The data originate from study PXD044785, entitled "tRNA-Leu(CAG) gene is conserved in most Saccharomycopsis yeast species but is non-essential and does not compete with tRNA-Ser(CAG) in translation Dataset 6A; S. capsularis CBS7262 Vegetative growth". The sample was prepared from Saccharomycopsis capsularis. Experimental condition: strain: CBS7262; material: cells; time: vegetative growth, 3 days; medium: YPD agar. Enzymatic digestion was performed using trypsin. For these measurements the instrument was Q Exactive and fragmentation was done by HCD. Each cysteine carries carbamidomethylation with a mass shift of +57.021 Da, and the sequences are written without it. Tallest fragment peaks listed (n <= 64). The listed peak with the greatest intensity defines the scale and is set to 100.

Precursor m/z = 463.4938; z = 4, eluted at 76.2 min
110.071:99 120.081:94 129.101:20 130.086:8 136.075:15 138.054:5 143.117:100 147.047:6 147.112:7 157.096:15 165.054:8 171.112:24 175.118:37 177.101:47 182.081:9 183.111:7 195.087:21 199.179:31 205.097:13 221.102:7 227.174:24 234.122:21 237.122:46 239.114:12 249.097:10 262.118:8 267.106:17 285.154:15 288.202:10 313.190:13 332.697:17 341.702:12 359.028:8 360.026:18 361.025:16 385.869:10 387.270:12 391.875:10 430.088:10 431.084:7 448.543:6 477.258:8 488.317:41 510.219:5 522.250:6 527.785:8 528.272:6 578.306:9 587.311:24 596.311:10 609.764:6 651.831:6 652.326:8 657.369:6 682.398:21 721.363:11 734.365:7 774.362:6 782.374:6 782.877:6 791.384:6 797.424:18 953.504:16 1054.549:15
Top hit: VGINFEHTGVDGHTVLR, probability 99%
Elemental formula: C81H127N25O25 | Error: +1.4 ppm | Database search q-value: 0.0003 | Source protein: Carnitine O-acetyltransferase (DASC09_018930, A0AAV5QIH0) | Protein positions: 313-329 | Order not fixed by the main ion series: V1-G2, F5-E6, G9-V10
Marked peaks: y1 at 175.118, y2 at 288.202, y3 at 387.270, y4 at 488.317, y5²⁺ at 313.190, y6 at 682.398, y6²⁺ at 341.702, y7 at 797.424, y9 at 953.504, y9²⁺ at 477.258, y10 at 1054.549, y10²⁺ at 527.785, y11²⁺ at 596.311, y13²⁺ at 734.365, y14²⁺ at 791.384, b2 at 157.096, b15²⁺ at 782.374, y6-H2O²⁺ at 332.697, y11-H2O²⁺ at 587.311, y12-H2O²⁺ at 651.831, y12-NH3²⁺ at 652.326, y14-NH3²⁺ at 782.877, a2 at 129.101, int(GI-CO) at 143.117, int(GI) at 171.112, int(GH) at 195.087, int(HT-H2O) at 221.102, int(NF-CO) at 234.122, int(HT) at 239.114, int(EH-H2O) at 249.097, int(NF) at 262.118, int(EH) at 267.106, int(GIN) at 285.154, Imm-H at 110.071, Imm-F at 120.081